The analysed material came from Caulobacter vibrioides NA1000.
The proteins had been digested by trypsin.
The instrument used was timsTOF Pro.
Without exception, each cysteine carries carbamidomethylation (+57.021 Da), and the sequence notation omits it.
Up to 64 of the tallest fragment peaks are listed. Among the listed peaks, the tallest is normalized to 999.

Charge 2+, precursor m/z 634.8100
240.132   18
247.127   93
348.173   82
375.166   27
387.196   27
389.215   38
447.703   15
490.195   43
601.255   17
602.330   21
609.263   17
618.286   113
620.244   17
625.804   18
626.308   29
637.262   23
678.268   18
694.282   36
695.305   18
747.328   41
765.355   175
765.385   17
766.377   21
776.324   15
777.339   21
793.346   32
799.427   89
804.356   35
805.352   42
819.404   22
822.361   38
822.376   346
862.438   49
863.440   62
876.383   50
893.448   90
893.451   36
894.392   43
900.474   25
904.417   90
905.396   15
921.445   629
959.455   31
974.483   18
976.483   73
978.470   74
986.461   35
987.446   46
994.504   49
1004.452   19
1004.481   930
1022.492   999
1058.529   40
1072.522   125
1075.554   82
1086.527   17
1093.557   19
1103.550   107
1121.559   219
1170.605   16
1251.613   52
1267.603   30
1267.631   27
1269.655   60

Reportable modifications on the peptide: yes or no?
Modifications to report: none.

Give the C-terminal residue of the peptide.
Glutamate, written E.

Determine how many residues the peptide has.
Residue count: 11.

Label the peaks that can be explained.
y2	247.127
y3	348.173
internal-PYN	375.166
b3	389.215
internal-PYND	490.195
b5-NH3	601.255
b5	618.286
precursor-H2O^2	625.804
internal-PYNDF	637.262
internal-PYNDFG	694.282
b6	765.355
b7-NH3	805.352
b7	822.376
a8	893.448
b8-NH3	904.417
b8	921.445
b9-H2O	1004.481
b9	1022.492
b10-H2O	1103.550
b10	1121.559

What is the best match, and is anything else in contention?
KPYNDFGVTVE 0.99

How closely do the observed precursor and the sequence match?
The calculated m/z comes out at 634.8115, for an error of -2.4 ppm.

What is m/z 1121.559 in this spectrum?
m/z 1121.559 corresponds to b10, i.e. the first 10 residues (KPYNDFGVTV), charge 1+.

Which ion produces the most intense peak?
At m/z 1022.492: b9, corresponding to the first 9 residues (KPYNDFGVT), charge 1+.